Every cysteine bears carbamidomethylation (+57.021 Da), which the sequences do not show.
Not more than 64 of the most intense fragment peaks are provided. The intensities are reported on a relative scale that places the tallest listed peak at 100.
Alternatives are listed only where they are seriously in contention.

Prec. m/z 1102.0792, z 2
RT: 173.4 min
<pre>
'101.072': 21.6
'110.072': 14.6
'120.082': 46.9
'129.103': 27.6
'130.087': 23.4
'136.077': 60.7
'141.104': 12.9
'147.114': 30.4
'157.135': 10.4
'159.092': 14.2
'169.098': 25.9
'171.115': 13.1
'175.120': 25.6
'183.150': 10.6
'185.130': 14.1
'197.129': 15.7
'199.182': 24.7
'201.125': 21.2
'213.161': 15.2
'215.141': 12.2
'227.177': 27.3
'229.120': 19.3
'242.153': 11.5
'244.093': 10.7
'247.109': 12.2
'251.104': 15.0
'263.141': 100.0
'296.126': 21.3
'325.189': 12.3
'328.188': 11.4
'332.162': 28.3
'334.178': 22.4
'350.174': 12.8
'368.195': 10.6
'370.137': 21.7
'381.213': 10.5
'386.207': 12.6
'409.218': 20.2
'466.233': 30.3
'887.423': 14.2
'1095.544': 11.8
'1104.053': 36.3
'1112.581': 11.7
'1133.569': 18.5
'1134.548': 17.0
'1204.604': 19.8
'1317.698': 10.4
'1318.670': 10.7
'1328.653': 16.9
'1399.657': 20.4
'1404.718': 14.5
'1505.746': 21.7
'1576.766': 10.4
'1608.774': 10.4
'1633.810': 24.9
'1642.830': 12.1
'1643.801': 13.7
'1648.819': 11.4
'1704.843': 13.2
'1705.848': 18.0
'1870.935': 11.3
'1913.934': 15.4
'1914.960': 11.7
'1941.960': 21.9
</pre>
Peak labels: 175.12 is y1 +R; 409.22 is y3 +YA; 887.42 is y7; 1133.57 is y9 +FV; 1204.60 is y10 +A; 1317.70 is y11 +L; 1404.72 is y12 +S; 1505.75 is y13 +T; 1633.81 is y15 +GA; 1704.84 is y16 +A; 185.13 is b2 +LA; 386.21 is b5 +SGG; 1914.96 is y19-17; 368.20 is b5-18; 157.14 is a2; 242.15 is internal GLA; 332.16 is internal VYS-18; 350.17 is internal VYS; 120.08 is imm F; 136.08 is imm Y; 1705.85 is y16 isotope
Interpretation: LASGGLAGATSLAFVYSLDYAR
Estimated confidence: 99%
Formula: C100H155N25O31 | Calculated monoisotopic mass: 2202.1321 Da | Precursor error: +5.3 ppm | Share of listed intensity explained: 34% | Bonds covered: 12 of 21 | Source protein: ADP/ATP translocase (PET9, Q5A516) | Species: Candida albicans | Measured neutral mass: 2202.144 Da | Residues whose order the peaks leave open: L1-A2, S3-G5, G8-A9, F14-V15, Y16-D19, Y20-A21

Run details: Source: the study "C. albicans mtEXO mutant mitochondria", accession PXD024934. The sample was taken from Candida albicans. Protein cleavage by trypsin. Setup: LTQ Orbitrap Elite, HCD.